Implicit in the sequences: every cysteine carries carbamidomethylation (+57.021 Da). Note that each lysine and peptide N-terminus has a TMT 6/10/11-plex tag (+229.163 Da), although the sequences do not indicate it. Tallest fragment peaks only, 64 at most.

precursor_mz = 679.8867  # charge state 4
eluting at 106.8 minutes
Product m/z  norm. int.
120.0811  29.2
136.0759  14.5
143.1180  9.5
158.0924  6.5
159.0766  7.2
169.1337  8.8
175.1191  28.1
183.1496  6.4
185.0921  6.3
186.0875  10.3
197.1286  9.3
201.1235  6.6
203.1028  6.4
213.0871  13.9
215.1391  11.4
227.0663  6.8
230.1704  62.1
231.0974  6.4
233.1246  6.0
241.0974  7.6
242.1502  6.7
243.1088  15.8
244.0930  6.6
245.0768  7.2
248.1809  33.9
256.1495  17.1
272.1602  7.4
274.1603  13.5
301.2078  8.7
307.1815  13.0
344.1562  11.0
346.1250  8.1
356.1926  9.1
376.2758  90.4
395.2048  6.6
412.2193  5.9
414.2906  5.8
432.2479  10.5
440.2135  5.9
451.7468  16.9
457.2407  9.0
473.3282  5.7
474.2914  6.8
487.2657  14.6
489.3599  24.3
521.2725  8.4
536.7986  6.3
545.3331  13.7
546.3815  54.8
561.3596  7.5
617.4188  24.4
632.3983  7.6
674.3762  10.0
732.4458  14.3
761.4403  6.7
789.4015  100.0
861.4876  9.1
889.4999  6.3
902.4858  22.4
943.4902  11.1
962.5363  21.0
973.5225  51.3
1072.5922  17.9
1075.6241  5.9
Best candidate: AMLEDIAVLTGGQLITEDAGLK (confident)
Theoretical neutral mass: 2715.5134 Da | Precursor mass error: +1.6 ppm | Bonds covered: 16 of 21 | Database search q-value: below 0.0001
Assigned peaks: y(1)+ = 376.2758, y(2)+ = 489.3599, y(3)+ = 546.3815, y(4)+ = 617.4188, y(5)+ = 732.4458, y(6)+ = 861.4876, y(7)+ = 962.5363, y(8)+ = 1075.6241, b(1)+ = 301.2078, b(2)+ = 432.2479, b(3)+ = 545.3331, b(4)+ = 674.3762, b(5)+ = 789.4015, b(6)+ = 902.4858, b(7)+ = 973.5225, b(8)+ = 1072.5922, internal GQ-CO = 158.0924, internal TG = 159.0766, internal GQ = 186.0875, internal LT-H2O = 197.1286, internal TE-CO = 203.1028, internal TE-H2O = 213.0871, internal LT = 215.1391, internal ED-H2O = 227.0663, internal TE = 231.0974, internal QL = 242.1502, internal GGQ = 243.1088, internal DAG = 244.0930, internal ED = 245.0768, internal LTG = 272.1602, internal TGGQ = 344.1562, internal TED = 346.1250, internal GGQL = 356.1926, intact tag = 230.1704

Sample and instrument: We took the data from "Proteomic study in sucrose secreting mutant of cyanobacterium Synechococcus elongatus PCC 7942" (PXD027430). The specimen is from Synechococcus elongatus PCC 7942 = FACHB-805. The sample: strain: PCC 7942. Proteolytic enzyme: trypsin. The data come from Q Exactive HF.